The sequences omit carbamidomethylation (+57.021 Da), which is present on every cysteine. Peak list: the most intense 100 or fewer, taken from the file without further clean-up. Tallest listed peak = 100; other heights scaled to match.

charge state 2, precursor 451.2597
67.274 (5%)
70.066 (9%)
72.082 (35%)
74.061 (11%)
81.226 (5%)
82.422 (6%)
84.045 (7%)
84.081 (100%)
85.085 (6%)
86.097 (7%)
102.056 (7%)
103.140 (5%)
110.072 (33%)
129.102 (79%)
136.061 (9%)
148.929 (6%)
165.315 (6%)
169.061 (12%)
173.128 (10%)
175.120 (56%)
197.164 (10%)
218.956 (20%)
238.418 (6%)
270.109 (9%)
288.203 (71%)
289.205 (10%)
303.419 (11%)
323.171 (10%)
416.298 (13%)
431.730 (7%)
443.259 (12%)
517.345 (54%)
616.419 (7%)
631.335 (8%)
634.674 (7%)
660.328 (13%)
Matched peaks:
175.120  y1
288.203  y2
416.298  y3
517.345  y4
74.061  imm(T)
84.081  imm(K-NH3)
86.097  imm(L/I)
85.085  imm(K-NH3)+i
289.205  y2+i
Sequence: (ac)-NDITKIR - 99%
Calculated mass: 900.5029 Da
Precursor mass error: +2.2 ppm
Backbone bonds with an ion: 4 of 6
Precursor neutral mass: 900.505 Da
Order taken from the database: N1-I3

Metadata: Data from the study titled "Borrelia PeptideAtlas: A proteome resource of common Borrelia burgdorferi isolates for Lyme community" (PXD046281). Source organism: Borreliella burgdorferi. The sample: strain: B31-5A4; method: Q Exactive.